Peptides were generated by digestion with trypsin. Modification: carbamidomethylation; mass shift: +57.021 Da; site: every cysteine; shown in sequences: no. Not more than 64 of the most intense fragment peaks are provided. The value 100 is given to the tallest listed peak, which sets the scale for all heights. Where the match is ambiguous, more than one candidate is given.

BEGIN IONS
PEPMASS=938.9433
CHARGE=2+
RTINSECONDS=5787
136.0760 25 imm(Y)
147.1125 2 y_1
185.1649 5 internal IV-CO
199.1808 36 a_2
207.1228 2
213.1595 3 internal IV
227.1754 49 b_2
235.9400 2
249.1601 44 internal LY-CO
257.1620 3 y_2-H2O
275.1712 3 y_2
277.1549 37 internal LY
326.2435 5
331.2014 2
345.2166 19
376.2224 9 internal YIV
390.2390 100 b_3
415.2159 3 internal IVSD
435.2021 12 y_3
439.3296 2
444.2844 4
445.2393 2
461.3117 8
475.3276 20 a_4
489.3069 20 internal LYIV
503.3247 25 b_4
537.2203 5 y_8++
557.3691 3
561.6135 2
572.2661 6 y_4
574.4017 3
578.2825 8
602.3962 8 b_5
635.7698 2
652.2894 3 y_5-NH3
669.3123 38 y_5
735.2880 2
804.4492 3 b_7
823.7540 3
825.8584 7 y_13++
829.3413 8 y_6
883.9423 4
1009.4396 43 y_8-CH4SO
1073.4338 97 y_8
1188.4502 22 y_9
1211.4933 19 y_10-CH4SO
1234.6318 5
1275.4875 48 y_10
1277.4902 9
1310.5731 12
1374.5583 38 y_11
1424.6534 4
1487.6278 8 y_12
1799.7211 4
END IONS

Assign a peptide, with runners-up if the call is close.
ILYIVSDPM[Oxidation]CPHCQK [confident]

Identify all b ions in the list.
b2, b3, b4, b5 and b7.

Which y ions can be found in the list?
y1, y2, y3, y4, y5, y6, y8, y9, y10, y11, y12 and y13.